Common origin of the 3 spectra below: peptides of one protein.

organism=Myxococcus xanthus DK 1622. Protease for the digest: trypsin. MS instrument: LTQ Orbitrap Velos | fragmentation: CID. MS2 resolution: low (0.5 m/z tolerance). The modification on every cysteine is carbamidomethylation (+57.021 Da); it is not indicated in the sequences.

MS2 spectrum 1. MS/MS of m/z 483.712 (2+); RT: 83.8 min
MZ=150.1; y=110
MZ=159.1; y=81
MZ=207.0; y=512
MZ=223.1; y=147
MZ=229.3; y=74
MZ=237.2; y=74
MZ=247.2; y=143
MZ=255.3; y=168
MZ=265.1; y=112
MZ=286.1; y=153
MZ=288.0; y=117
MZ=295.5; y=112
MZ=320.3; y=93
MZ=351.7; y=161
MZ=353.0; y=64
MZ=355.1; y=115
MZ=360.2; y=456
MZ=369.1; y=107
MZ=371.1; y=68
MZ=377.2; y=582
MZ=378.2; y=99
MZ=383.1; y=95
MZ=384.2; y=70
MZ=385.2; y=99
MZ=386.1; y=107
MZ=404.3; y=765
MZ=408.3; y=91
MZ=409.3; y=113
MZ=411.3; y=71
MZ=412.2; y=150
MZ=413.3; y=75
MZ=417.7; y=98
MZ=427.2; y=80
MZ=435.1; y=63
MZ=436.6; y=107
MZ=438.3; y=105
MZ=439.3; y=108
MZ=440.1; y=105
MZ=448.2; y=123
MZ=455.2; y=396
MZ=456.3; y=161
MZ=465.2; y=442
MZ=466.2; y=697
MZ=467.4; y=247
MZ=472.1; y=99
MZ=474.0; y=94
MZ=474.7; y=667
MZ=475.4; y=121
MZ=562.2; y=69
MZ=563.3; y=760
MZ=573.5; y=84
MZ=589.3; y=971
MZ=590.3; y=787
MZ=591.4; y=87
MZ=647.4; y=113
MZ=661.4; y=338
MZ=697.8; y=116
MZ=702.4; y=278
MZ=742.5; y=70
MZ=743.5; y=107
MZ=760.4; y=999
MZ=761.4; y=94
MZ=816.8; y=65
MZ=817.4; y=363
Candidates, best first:
1) MGSQWGLGM (99%)
Assigned peaks:
760.4: b7
404.3: b4
563.3: y5
474.7: prec-H2O^2+
377.2: y4
207.0: y2
817.4: b8
150.1: y1
386.1: b4-H2O
378.2: y4 isotope
320.3: y3
159.1: imm(W)
562.2: a5

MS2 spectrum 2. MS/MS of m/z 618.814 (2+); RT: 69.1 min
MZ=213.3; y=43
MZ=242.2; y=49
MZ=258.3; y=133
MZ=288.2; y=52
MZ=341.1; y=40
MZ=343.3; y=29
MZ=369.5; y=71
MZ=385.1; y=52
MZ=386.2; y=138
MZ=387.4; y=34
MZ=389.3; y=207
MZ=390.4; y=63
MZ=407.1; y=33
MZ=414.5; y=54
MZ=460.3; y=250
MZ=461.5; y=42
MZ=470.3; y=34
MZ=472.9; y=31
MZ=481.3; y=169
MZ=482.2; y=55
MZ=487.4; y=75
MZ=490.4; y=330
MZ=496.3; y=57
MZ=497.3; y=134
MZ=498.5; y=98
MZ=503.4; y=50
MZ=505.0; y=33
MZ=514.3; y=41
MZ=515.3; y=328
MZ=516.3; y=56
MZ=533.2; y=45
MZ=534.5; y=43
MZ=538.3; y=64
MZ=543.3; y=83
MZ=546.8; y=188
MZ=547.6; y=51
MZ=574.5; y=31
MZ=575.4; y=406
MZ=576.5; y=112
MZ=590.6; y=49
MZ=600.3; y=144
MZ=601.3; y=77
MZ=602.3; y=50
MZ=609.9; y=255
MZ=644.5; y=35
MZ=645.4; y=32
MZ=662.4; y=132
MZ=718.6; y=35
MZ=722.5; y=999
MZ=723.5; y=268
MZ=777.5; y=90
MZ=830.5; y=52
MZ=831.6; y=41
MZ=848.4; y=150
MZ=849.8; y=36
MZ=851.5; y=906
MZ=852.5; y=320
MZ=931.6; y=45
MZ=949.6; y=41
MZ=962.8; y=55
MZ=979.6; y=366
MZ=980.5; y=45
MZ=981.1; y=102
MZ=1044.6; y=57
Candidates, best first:
1) SGLQEFDATLR (99%)
Assigned peaks:
722.5: y6
851.5: y7
575.4: y5
979.6: y8
490.4: y8^2+
515.3: b5
852.5: y7 isotope
723.5: y6 isotope
609.9: prec-H2O^2+
460.3: y4
389.3: y3
546.8: y9^2+
481.3: y8-H2O^2+
848.4: b8
386.2: b4
497.3: b5-H2O
258.3: b3
662.4: b6
576.5: y5 isotope
777.5: b7
390.4: y3 isotope
1044.6: b10-H2O
516.3: b5 isotope
288.2: y2
980.5: y8 isotope
931.6: b9-H2O
949.6: b9
387.4: b4 isotope

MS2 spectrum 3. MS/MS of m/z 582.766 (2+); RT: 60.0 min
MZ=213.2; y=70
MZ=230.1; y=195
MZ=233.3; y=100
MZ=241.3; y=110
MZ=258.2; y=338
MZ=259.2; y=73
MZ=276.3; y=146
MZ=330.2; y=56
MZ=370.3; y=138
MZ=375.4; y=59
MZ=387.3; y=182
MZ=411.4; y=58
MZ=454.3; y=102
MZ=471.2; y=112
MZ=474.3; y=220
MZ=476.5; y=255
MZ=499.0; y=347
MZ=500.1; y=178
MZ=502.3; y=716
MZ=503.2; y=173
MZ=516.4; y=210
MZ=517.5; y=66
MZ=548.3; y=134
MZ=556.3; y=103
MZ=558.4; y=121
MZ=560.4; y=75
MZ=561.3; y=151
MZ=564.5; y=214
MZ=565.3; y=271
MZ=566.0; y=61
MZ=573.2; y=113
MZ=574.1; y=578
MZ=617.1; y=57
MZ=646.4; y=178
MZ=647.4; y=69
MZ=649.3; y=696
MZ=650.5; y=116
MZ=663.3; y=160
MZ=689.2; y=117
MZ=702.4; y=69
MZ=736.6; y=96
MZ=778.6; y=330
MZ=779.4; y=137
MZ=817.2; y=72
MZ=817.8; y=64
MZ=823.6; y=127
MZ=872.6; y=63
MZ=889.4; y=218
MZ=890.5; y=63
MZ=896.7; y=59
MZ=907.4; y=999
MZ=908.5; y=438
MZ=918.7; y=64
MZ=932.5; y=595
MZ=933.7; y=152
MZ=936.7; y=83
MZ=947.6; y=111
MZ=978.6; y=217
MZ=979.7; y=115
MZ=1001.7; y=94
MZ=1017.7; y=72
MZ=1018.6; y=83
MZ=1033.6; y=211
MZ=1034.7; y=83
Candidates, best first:
1) WAEEFPEEK (99%)
Assigned peaks:
907.4: y7
502.3: y4
649.3: y5
574.1: prec-H2O^2+
908.5: y7 isotope
258.2: b2
778.6: y6
889.4: b7
978.6: y8
516.4: b4
230.1: a2
387.3: b3 or y3-H2O
503.2: y4 isotope
663.3: b5
276.3: y2
779.4: y6 isotope
650.5: y5 isotope
979.7: y8 isotope
454.3: y7^2+
1018.6: b8
517.5: b4 isotope

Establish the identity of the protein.
TIGR04551 family protein (MXAN_5931, Q1CZV5).

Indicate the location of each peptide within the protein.
WAEEFPEEK (158-166), MGSQWGLGM (299-307), SGLQEFDATLR (644-654).

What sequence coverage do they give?
Of 671 residues, they cover 29 (4%).